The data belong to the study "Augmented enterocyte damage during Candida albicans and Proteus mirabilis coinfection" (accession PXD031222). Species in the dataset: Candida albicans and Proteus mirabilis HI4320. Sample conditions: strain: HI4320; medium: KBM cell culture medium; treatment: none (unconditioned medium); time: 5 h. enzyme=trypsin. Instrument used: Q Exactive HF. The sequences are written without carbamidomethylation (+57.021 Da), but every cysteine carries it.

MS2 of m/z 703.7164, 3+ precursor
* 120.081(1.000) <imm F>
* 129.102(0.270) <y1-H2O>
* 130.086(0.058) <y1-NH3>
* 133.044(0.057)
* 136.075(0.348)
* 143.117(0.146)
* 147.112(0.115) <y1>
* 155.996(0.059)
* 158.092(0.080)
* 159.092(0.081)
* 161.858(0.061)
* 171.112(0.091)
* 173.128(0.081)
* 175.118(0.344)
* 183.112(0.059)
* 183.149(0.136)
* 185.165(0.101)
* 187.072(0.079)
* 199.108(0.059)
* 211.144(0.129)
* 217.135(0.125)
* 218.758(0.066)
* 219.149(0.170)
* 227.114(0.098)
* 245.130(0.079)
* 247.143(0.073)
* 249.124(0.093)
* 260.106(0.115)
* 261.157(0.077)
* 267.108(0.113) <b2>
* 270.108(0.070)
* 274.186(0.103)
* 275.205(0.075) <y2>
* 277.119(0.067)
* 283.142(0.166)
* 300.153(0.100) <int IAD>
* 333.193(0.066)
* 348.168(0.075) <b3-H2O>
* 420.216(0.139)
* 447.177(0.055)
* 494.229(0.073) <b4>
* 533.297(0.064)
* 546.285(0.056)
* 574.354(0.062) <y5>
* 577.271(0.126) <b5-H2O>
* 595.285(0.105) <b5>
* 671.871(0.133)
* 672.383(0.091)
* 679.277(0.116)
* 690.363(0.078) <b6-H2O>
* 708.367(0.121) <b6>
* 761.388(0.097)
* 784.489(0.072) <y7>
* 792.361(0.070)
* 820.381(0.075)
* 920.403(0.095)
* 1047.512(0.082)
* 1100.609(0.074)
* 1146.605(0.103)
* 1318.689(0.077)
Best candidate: HEVQTLLFGADNPLIADKK - very likely, 90%
Modified residues: none | Formula: C95H153N25O29 | Mass error: +0.4 ppm | Share of listed intensity explained: 35% | Backbone bonds with an ion: 8 of 18 | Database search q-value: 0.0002 | Protein: Aminotransferase (tyrB, B4EYI8) | Species: Proteus mirabilis | Observed mass: 2108.127 Da | Residues the ladder does not order: H1-E2, V3-Q4, L7-N12, P13-L14, I15-D17